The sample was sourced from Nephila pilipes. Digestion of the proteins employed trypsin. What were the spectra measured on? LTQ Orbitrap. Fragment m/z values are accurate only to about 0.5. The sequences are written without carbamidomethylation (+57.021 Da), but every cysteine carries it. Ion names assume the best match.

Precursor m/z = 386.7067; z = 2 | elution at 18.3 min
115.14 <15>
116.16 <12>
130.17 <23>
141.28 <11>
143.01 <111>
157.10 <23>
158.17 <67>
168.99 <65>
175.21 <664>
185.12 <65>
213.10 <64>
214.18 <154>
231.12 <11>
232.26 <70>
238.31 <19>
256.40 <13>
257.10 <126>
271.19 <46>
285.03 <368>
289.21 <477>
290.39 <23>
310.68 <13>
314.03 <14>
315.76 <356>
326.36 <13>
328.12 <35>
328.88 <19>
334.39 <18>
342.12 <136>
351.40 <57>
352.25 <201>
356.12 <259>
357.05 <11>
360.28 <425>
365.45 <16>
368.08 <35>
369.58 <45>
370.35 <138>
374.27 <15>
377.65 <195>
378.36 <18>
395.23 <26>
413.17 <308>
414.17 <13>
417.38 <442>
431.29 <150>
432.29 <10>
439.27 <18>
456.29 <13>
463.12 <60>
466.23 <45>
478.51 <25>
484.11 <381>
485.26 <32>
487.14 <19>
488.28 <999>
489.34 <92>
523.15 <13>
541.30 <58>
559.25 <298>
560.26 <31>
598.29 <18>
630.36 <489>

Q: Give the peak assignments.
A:
mz,ion
143.01,b2
157.10,y1-H2O
158.17,y1-NH3
175.21,y1
214.18,b3
232.26,y2
257.10,a4
271.19,y3-H2O
285.03,b4
289.21,y3
315.76,y8^2+
342.12,y4-H2O
351.40,y9^2+
356.12,b5
357.05,b5 M+1
360.28,y4
377.65,precursor-H2O^2+
395.23,b6-H2O
413.17,b6
414.17,b6 M+1
417.38,y5
466.23,b7-H2O
484.11,b7
485.26,b7 M+1
488.28,y6
489.34,y6 M+1
541.30,b8
559.25,y7
560.26,y7 M+1
630.36,y8

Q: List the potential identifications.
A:
- AAAAAGAGGR - 99%

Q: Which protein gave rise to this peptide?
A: Major ampullate spidroin 3C variant 1 (MaSp3C1, A0A8X6USJ2), residues 328 to 337.